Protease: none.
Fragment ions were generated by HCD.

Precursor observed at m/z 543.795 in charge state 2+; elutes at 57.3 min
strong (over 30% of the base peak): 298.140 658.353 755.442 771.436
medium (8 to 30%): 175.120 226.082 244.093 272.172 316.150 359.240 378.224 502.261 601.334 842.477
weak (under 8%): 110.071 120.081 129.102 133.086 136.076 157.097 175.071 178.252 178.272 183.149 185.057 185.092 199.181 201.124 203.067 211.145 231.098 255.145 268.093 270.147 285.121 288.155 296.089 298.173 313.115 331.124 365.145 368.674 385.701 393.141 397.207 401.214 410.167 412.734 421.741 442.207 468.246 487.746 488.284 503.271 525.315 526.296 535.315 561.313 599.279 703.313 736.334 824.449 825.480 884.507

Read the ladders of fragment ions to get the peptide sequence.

The neutral mass calculated from the precursor m/z 543.795 and charge 2+ is 1085.575 Da.

y series, read from the C-terminus, starting from water plus a proton (19.018):
y1 175.120: +156.102 = R
y2 272.172: +97.052 = P
y3 401.214: +129.042 = E
y4 502.261: +101.047 = T
y5 601.334: +99.073 = V
y6 658.353: +57.019 = G
y7 771.436: +113.083 = L/I
y8 884.507: +113.071 = L/I
Subtract the last y ion from the whole peptide (MH+): 202.08 = a gap (could be A + M, or C + V, or D + S, or T + T, in either order)

Start at 1.007 (a proton) and follow the b series from the N-terminus:
b2 203.067: +202.060 = a gap (could be A + M, or C + V, or D + S, in either order)
b3 316.150: +113.083 = L/I

These singly charged ions give only part of the sequence: <gap 202.060>LLGVTEPR. L = Leu or Ile.

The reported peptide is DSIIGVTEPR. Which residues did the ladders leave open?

202.060 Da is DS, whose residues add up to 202.059.
Calculated mass 1085.572 Da; observed 1085.575 Da.

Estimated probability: 99%
Matched peaks: 129.102 int. GV-CO, 157.097 int. GV, 175.071 a2, 175.120 y1, 185.057 b2-H2O, 201.124 int. SI, 203.067 b2, 231.098 int. TE, 255.145 y2-NH3, 272.172 y2, 288.155 a3, 298.140 b3-H2O, 316.150 b3, 401.214 y3, 468.246 b5-H2O, 502.261 y4, 601.334 y5, 658.353 y6, 771.436 y7, 884.507 y8